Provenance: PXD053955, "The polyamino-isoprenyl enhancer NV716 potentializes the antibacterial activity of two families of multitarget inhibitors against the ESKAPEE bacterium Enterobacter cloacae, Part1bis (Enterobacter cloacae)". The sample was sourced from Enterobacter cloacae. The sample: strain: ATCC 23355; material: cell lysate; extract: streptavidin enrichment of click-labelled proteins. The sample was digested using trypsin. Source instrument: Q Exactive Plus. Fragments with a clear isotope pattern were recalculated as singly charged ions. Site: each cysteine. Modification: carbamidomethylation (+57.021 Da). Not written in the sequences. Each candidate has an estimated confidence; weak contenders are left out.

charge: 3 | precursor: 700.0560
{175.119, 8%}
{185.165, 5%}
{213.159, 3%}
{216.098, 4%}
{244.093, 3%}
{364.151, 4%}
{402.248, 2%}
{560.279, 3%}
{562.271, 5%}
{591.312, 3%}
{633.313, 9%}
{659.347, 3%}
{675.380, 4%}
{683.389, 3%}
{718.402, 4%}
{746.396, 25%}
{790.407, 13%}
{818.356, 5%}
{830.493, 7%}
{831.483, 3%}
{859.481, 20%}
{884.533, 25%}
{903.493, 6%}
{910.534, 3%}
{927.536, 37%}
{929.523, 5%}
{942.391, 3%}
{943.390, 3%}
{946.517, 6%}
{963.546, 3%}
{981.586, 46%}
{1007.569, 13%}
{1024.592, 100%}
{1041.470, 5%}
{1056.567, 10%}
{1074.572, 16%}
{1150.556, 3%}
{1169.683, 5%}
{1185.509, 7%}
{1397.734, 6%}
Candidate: GGAPAHAALLSQPPGSLK[Carbamyl]GGLR - 0.40
Observed mass: 2097.146 Da
Labelled peaks: {"1024.592": "y10", "927.536": "y9", "746.396": "b9", "859.481": "b10", "1074.572": "b12", "1007.569": "y10-NH3", "1056.567": "b12-H2O", "633.313": "b8", "175.119": "y1", "830.493": "y8", "946.517": "b11", "562.271": "b7", "718.402": "a9", "216.098": "int(SQ)", "831.483": "a10", "402.248": "y4"}